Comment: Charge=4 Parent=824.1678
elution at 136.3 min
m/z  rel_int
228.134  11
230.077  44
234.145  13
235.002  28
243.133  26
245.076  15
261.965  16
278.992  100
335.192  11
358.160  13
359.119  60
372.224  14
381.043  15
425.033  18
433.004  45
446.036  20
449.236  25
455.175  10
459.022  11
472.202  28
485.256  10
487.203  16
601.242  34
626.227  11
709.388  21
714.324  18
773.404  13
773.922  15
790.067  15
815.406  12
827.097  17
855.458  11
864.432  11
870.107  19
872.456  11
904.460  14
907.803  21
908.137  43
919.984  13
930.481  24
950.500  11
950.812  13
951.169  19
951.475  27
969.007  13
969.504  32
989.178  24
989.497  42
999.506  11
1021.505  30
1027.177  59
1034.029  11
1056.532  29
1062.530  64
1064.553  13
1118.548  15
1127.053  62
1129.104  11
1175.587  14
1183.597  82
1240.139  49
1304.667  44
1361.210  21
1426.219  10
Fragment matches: 228.13 -> internal-LN, 230.08 -> internal-ND, 234.15 -> y2, 243.13 -> internal-EL, 245.08 -> internal-DE, 335.19 -> y3, 358.16 -> internal-DEL, 359.12 -> internal-NDE, 449.24 -> y4, 472.20 -> internal-LNDE, 485.26 -> y8++, 487.20 -> internal-DELE, 709.39 -> y6, 773.40 -> y13++, 827.10 -> y21+++, 870.11 -> y22+++, 872.46 -> y7, 904.46 -> y15++, 907.80 -> y23+++, 908.14 -> y23+++ iso1, 950.81 -> y24+++, 969.50 -> y8, 1027.18 -> y26+++, 1034.03 -> y17++, 1056.53 -> y9, 1062.53 -> y18++, 1118.55 -> y19-NH3++, 1127.05 -> y19++, 1183.60 -> y20++, 1240.14 -> y21++, 1304.67 -> y22++, 1361.21 -> y23++
Proposed peptide: TLNDELEIIEGMKFDRGYISPYFINTSK, 0.99
Chemical formula: C149H229N35O47S
Monoisotopic mass: 3292.6326 Da
Share of listed intensity explained: 58%
Stretches of unproven order: T1-L2, N3-D4, M12-K13, F14-D15, R16-I19, F23-I24, S27-K28

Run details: Species listed for the study: Homo sapiens and Mus musculus. Peptides were produced with trypsin as the protease. Mass spectrometer: Q Exactive.